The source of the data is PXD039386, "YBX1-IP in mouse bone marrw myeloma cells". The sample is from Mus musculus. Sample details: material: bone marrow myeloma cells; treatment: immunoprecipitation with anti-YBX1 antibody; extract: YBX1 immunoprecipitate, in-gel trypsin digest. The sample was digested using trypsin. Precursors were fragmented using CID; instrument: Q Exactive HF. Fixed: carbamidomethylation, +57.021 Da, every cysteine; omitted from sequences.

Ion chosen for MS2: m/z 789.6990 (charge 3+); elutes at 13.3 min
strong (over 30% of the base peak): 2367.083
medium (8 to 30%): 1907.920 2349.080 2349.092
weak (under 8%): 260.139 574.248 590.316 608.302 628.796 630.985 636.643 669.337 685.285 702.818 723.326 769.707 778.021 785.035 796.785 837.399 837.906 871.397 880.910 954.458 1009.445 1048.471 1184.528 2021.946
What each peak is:
1907.920 y16+
954.458 y16++
608.302 y5+
723.326 y6+
837.906 y14++ iso1
871.397 b15-H2O++
628.796 b11-H2O++
837.399 y14++
Leading candidate: ESQDPHSIHDKELQDQEFGK (tentative, 60%); or other (tentative, 40%)
Precursor neutral mass: 2366.075 Da